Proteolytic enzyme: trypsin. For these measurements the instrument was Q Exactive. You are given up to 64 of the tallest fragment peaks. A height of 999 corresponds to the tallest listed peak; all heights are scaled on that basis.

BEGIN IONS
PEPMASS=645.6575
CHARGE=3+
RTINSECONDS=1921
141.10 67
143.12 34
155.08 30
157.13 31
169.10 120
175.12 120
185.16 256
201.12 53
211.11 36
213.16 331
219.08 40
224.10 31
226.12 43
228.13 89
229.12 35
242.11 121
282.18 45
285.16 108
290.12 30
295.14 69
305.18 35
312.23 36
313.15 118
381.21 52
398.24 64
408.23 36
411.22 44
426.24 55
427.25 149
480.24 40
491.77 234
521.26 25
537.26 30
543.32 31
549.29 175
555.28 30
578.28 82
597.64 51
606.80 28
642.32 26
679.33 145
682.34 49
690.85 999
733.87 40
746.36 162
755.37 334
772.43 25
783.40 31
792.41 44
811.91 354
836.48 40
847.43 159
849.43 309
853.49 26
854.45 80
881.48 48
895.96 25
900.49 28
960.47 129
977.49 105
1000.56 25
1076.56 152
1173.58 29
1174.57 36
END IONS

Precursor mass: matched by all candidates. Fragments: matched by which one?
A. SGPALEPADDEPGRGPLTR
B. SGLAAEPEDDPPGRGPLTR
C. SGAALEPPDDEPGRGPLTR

A: SGPALEPADDEPGRGPLTR.

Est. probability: 0.99
Ion assignments: 141.10: int PA-CO; 155.08: int GP; 169.10: int PA; 175.12: y1; 224.10: b3-H2O; 226.12: int GPA; 242.11: b3; 282.18: int PAL; 285.16: a4; 295.14: b4-H2O; 313.15: b4; 398.24: a5; 408.23: b5-H2O; 411.22: int PALE; 426.24: b5; 427.25: y8++; 491.77: y9++; 537.26: b6-H2O; 543.32: y5; 549.29: y10++; 555.28: b6; 597.64: y17+++; 606.80: y11++; 642.32: y12++; 682.34: y13-NH3++; 690.85: y13++; 746.36: y14-H2O++; 755.37: y14++; 811.91: y15++; 836.48: y8-NH3; 847.43: y16++; 853.49: y8; 895.96: y17++
Apparently also in the isolation window: IVVQGITGSEGTK (2+, m/z 644.86): 213.16: b2; 305.18: y3; 312.23: b3; 521.26: y5; 578.28: y6; 679.33: y7; 792.41: y8; 849.43: y9; 977.49: y10; 1076.56: y11